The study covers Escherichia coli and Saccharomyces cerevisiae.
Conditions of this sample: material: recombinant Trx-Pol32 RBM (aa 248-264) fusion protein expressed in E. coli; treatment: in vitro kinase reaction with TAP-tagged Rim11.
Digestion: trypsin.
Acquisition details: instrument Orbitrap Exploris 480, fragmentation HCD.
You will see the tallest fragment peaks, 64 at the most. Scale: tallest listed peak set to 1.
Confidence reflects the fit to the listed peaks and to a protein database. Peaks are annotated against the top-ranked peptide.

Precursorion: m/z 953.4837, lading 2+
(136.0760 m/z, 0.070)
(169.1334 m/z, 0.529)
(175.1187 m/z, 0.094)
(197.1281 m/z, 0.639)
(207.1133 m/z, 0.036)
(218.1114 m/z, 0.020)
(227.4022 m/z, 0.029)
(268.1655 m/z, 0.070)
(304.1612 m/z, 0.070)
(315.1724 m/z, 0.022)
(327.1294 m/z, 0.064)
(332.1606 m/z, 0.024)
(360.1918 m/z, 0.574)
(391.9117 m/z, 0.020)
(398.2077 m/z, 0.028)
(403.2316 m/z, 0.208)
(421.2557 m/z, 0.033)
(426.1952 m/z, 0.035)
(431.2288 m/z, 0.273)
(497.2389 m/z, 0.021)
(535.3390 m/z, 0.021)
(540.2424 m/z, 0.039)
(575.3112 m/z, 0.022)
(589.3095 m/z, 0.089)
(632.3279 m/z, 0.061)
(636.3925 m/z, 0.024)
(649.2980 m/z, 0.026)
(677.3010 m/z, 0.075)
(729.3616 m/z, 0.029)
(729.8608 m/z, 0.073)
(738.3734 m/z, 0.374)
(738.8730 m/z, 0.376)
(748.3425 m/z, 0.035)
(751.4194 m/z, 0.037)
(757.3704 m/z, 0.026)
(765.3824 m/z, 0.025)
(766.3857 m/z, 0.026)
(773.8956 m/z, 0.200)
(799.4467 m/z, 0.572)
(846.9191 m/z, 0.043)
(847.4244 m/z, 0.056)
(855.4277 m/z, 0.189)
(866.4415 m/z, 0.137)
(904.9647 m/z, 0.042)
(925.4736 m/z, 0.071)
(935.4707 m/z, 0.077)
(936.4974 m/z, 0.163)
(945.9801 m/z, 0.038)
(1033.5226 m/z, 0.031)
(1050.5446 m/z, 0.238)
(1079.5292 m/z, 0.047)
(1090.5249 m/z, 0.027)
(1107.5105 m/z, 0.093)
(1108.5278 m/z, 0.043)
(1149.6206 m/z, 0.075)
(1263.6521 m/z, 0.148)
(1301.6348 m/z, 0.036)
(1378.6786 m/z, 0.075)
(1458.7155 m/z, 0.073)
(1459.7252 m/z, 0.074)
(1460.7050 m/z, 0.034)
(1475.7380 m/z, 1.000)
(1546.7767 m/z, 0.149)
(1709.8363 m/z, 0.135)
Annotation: [(136.0760, "Y immonium"), (169.1334, "a2"), (175.1187, "y1"), (197.1281, "b2"), (304.1612, "y2"), (327.1294, "int. PDN"), (332.1606, "int. YAP"), (360.1918, "b3"), (403.2316, "y3"), (426.1952, "int. PDNV"), (431.2288, "b4"), (540.2424, "int. PDNVN"), (575.3112, "y9^2"), (589.3095, "y4"), (632.3279, "y10^2"), (677.3010, "int. PDNVNH"), (729.3616, "y12-18^2"), (729.8608, "y12-17^2"), (738.3734, "y12^2"), (738.8730, "y12^2 iso1"), (765.3824, "y13-17^2"), (773.8956, "y13^2"), (799.4467, "y6"), (846.9191, "y14-17^2"), (847.4244, "y14-17^2 iso1"), (855.4277, "y14^2"), (904.9647, "y15^2"), (936.4974, "y7"), (1033.5226, "y8-17"), (1050.5446, "y8"), (1079.5292, "a10"), (1107.5105, "b10"), (1149.6206, "y9"), (1263.6521, "y10"), (1378.6786, "y11"), (1458.7155, "y12-17"), (1459.7252, "y12-17 iso1"), (1475.7380, "y12"), (1546.7767, "y13"), (1709.8363, "y14")]
Likeliest peptide: PVYAPDNVNHPLWVER
Confidence in the match: very strong
Modifications: none; Elemental formula: C88H128N24O24; Error: -0.3 ppm; Share of listed intensity explained: 88%; Protein's organism: Escherichia coli; Precursor neutral mass: 1904.953 Da